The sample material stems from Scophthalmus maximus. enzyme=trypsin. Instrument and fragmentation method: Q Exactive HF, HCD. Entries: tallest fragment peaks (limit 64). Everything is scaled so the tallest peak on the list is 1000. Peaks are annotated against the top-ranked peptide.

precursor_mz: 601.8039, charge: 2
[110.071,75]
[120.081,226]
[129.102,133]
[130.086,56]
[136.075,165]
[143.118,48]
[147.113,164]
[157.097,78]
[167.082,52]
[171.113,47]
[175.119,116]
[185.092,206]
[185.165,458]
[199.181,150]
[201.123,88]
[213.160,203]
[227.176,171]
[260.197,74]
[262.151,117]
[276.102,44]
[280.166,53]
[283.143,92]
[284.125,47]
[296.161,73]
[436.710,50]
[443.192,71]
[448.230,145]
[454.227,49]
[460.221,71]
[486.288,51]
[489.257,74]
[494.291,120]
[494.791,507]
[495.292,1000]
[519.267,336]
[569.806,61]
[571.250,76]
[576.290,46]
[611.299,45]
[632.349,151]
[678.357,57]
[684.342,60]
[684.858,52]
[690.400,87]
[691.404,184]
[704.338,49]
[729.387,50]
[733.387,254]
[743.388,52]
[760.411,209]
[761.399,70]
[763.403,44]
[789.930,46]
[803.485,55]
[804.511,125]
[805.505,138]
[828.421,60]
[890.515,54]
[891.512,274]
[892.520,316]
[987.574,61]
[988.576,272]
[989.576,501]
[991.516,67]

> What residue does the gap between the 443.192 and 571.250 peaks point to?
The peaks are 128.058 apart, matching glutamine (Q) with residue mass 128.059.

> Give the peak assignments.
y1 +R at 175.119, y2 +S at 262.151, y3 +W at 448.230, y4 +A at 519.267, y5 +I at 632.349, y6 +Q at 760.411, y7^2+ +M[+15.9949] at 454.227, b3 +[-17.0265]-QLA at 296.161, b4 +M[+15.9949] at 443.192, b5 +Q at 571.250, b6 +I at 684.342, y6-NH3 at 743.388, precursor-CH4SO^2+ at 569.806

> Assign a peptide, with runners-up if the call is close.
[-17.0265]-QLAM[+15.9949]QIAWSR
Reliability: 99%
Apparently also in the isolation window: VLPSITTEVLK, 2+, precursor 600.37. Ions: y1 at 147.113, b2 at 213.160, y2 at 260.197, y6 at 690.400, y7 at 803.485, y8 at 890.515, y9 at 987.574